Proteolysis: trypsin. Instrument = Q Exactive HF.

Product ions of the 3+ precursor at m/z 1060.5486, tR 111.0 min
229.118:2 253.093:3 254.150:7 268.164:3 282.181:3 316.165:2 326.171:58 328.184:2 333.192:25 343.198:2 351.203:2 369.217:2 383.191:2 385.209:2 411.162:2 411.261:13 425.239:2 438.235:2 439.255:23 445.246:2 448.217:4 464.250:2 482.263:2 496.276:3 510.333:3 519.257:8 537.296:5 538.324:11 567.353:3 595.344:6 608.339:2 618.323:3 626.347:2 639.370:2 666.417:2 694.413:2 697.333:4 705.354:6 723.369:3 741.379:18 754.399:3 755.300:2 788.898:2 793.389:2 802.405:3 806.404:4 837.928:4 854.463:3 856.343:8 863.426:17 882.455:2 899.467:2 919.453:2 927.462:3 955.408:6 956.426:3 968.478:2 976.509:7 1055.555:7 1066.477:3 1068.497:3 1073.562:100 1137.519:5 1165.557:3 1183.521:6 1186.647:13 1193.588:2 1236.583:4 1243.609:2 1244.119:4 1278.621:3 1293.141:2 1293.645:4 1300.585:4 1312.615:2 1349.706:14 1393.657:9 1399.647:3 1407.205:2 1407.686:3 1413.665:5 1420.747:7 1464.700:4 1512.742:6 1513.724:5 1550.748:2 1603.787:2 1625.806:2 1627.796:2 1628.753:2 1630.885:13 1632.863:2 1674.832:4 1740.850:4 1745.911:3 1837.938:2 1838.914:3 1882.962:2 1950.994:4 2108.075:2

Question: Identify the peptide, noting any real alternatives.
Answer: GVPIDIVTDQTSAHDPLAYLPLGTSVADWK
Estimated confidence: high

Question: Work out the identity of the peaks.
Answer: y10 at 1073.56 | internal-PID at 326.17 | y2 at 333.19 | internal-PIDI at 439.26 | y8 at 863.43 | y12 at 1349.71 | y15 at 1630.89 | y11 at 1186.65 | internal-PIDIV at 538.32 | y4 at 519.26 | b3 at 254.15 | y13 at 1420.75 | y9 at 976.51 | y10-H2O at 1055.56 | b6 at 595.34 | y6 at 705.35 | y23++ isotope at 1244.12 | y24++ isotope at 1293.65 | y3 at 448.22 | y7 at 806.40 | y16 at 1745.91 | internal-HD at 253.09 | y5 at 618.32 | a6 at 567.35 | internal-PLA at 282.18 | internal-PLG at 268.16 | internal-DIV at 328.18 | internal-VPID at 425.24 | internal-ID at 229.12 | y17 at 1882.96 | y23++ at 1243.61 | b5 at 482.26 | internal-PIDIVT at 639.37 | y26++ at 1407.21 | internal-SAHD at 411.16 | y24++ at 1293.14 | internal-PLAY at 445.25 | b7 at 694.41 | y2-NH3 at 316.17 | a7 at 666.42 | b5-H2O at 464.25

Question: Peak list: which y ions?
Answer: y2, y3, y4, y5, y6, y7, y8, y9, y10, y11, y12, y13, y15, y16, y17, y23, y24 and y26.

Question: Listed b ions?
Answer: b3, b5, b6 and b7.